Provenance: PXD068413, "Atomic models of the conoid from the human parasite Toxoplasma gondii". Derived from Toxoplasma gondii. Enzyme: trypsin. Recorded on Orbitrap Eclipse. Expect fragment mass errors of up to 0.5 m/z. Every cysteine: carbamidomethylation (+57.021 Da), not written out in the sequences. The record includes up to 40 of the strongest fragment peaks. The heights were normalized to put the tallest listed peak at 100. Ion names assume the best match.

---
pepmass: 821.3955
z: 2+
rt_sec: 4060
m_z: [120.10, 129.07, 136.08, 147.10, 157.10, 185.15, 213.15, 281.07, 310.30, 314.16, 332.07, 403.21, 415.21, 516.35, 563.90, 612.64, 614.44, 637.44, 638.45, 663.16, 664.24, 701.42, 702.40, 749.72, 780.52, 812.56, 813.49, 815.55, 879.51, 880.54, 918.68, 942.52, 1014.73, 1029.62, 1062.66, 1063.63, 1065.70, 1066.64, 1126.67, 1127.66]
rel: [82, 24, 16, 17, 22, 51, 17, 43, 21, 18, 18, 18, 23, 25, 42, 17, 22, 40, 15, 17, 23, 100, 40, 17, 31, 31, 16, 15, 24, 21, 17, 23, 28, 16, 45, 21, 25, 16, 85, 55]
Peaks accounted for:
m/z 147.10: y1 +K
m/z 310.30: y2 +Y
m/z 701.42: y5 +PFM[Oxidation]
m/z 942.52: y7 +LQ
m/z 1029.62: y8 +S
m/z 1126.67: y9 +P
m/z 563.90: y9++
m/z 614.44: y10++ +T
m/z 185.15: b2 +LA
m/z 415.21: b4 +DD
m/z 516.35: b5 +T
m/z 157.10: a2
m/z 812.56: prec-H2O++
m/z 120.10: Imm-F
m/z 136.08: Imm-Y
m/z 702.40: y5 isotope
m/z 1127.66: y9 isotope
Proposed sequence: LADDTPSLQPFM[Oxidation]YK
Certainty: secure
Also possible: nothing close
Modified residues: oxidation on M12
Formula: C74H112N16O24S
Calculated monoisotopic mass: 1640.7756 Da
Cleavages seen: 8 of 13
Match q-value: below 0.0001